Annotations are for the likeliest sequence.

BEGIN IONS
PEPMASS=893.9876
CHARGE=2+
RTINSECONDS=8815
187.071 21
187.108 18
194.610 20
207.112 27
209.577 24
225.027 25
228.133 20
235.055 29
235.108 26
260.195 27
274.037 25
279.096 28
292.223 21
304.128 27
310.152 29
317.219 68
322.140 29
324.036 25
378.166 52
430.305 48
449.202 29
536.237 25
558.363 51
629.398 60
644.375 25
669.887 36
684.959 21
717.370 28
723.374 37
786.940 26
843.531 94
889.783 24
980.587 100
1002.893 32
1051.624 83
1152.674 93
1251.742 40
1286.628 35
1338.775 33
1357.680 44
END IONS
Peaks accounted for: a(2) = 187.108, int. YA-CO = 207.112, int. YA = 235.108, y(2) = 260.195, int. DY = 279.096, int. YAS-H2O = 304.128, int. TAH = 310.152, y(3) = 317.219, int. YAS = 322.140, b(3) = 378.166, y(4) = 430.305, b(4) = 449.202, b(5) = 536.237, y(6) = 558.363, y(7) = 629.398, y(14)^2 = 669.887, y(16)^2 = 786.940, y(9) = 843.531, y(10) = 980.587, y(11) = 1051.624, y(12) = 1152.674, y(13) = 1251.742, b(13) = 1286.628, y(14) = 1338.775, b(14) = 1357.680
Hits:
  VDYASVTAHTIAGAIGIK: 0.99
Mods: none | Calculated mass: 1785.9625 Da | Precursor mass error: -1.0 ppm | Intensity explained: 75% | Backbone bonds with an ion: 14 of 17 | Protein's organism: Chlorobaculum tepidum | Measured neutral mass: 1785.961 Da

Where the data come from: Species of origin: Chlorobaculum tepidum TLS. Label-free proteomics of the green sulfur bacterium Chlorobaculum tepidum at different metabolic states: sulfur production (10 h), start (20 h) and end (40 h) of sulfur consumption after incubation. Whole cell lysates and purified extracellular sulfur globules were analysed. The peptides come from proteins digested with trypsin. Fragmentation used: HCD.